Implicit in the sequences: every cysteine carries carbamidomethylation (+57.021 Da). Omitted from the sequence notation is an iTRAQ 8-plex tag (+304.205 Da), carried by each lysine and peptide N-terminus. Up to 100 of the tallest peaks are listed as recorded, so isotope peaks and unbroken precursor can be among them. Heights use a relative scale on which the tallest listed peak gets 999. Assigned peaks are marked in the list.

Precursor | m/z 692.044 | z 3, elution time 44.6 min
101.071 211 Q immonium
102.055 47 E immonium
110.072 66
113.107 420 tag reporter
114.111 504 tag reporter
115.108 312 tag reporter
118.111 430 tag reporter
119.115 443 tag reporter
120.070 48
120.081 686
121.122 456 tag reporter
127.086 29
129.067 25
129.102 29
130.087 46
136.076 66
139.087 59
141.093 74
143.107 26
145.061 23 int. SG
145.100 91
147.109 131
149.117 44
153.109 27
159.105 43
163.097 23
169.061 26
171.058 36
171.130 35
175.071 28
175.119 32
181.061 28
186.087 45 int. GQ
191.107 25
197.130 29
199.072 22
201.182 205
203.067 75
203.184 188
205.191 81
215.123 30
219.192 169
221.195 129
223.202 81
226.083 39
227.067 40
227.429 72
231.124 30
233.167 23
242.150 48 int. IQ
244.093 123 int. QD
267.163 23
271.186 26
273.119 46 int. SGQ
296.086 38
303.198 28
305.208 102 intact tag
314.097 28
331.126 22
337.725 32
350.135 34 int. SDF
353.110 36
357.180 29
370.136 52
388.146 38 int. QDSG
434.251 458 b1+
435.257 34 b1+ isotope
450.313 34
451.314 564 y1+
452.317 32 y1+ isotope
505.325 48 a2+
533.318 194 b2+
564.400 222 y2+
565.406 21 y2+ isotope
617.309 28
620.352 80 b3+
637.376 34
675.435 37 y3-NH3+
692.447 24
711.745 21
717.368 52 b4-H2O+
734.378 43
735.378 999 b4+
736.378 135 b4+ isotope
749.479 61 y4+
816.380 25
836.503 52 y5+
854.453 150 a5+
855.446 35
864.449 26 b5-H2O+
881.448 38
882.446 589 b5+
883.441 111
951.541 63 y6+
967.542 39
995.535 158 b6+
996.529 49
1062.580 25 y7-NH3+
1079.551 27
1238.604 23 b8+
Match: EVSDFIQDSGQIK
Assignment confidence: 99%
Modified residues: only the fixed ones; Formula: C77[13C]14H148N22[15N]2O30; Intensity explained: 66%; Bonds covered: 11 of 12; Taxon: Capra hircus; Precursor neutral mass: 2073.110 Da

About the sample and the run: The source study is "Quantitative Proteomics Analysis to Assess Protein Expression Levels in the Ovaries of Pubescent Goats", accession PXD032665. Biological source: Capra hircus. Sample conditions: strain: Anhui white goat; material: ovary; itraq mix: prepubertal and pubertal ovaries. Proteins were subjected to digestion with trypsin. Acquisition was done on Q Exactive HF.